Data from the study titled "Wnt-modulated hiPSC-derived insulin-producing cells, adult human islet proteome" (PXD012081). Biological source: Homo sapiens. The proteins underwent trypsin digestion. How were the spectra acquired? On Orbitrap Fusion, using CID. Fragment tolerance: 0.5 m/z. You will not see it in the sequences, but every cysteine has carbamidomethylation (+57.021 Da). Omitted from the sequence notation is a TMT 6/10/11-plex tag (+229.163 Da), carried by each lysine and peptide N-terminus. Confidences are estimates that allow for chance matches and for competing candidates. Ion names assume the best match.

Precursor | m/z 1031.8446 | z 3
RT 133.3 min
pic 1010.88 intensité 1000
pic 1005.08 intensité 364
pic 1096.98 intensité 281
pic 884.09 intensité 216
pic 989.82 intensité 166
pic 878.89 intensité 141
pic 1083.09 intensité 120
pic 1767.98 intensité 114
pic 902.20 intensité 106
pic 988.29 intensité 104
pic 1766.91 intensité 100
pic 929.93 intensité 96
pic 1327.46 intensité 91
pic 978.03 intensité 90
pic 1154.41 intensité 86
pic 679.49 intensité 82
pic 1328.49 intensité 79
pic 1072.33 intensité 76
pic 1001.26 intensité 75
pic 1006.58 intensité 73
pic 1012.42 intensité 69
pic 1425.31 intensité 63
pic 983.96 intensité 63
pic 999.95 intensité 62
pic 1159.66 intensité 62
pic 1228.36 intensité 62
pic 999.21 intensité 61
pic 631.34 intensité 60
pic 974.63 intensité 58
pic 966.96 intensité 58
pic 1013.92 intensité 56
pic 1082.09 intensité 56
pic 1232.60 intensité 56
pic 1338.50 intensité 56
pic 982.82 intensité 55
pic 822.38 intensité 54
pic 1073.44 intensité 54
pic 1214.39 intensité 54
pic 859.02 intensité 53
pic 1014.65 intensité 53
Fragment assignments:
y16++: 884.09
b15++: 878.89
y16 iso1: 1767.98
y16: 1766.91
b11: 1327.46
b11 iso1: 1328.49
y10: 1072.33
y9: 1001.26
b10: 1228.36
y5: 631.34
y12: 1338.50
b6: 822.38
y10 iso1: 1073.44
Rank 1: VSASFTSTAM(+15.99)VPETTHEAAAIDEDVLR, strong
PTMs: oxidation on M10 | Calculated mass: 3092.5175 Da | Protein: RING-type E3 ubiquitin-protein ligase PPIL2 (PPIL2, Q13356) | Taxon: Homo sapiens | Order not shown by the fragments: V1-T6, S7-M10, P12-T15, H16-E17, A19-D22, E23-R27